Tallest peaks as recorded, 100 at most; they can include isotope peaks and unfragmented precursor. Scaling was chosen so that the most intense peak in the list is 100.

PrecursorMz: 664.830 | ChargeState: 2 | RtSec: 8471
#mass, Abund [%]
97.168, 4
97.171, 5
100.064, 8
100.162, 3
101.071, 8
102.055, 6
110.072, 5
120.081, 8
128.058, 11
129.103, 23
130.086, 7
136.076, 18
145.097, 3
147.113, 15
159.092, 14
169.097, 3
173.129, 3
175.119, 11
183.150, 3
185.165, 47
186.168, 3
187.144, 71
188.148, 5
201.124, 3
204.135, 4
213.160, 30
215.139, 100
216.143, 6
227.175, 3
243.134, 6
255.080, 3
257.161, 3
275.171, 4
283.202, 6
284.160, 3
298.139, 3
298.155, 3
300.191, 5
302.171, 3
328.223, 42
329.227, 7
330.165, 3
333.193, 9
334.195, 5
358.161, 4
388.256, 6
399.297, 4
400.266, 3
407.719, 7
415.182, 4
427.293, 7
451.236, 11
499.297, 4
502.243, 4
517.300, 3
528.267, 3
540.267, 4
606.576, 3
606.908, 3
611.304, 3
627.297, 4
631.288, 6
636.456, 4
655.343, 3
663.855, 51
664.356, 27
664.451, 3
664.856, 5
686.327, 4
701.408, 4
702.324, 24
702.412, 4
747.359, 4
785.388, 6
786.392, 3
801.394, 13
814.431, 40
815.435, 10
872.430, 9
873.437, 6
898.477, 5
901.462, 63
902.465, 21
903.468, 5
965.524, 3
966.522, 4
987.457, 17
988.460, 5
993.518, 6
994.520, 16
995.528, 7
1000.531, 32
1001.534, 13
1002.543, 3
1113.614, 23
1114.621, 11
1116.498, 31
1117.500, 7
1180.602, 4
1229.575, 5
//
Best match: VLEDAVAEVC[+125.0477]R (prob. 99%)
Modifications: N-ethylmaleimide on C10 | Theoretical neutral mass: 1327.6442 Da | Explained intensity: 21% | Bond coverage: 9 of 10 | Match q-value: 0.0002 | Source protein: glutamine--fructose-6-phosphate transaminase (isomerizing) (Gfat2, Q9VAW3) | Residues: 64-74 | Order taken from the database: V9-C10
Annotation: a2 185.165, y9 1116.498, b2 213.160, y5 702.324, y8 987.457, y6 801.394, y1 175.119, y7 872.430, y9 iso1 1117.500, y7 iso1 873.437, y4 631.288, imm. E 102.055, y10 1229.575, y8 iso1 988.460, y3 502.243, int LED 358.161, int EDAV 415.182, b5 528.267, a2 iso1 186.168

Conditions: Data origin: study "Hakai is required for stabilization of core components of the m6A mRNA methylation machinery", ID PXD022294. The sample originates from Drosophila melanogaster. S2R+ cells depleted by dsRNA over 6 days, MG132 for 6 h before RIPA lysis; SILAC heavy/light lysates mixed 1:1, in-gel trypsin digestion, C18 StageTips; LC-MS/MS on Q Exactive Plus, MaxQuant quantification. Sample conditions: strain: S2R+; material: cells; genotype: control knockdown (lacZ dsRNA). The peptides result from digestion with trypsin. Instrument: Q Exactive Plus, HCD.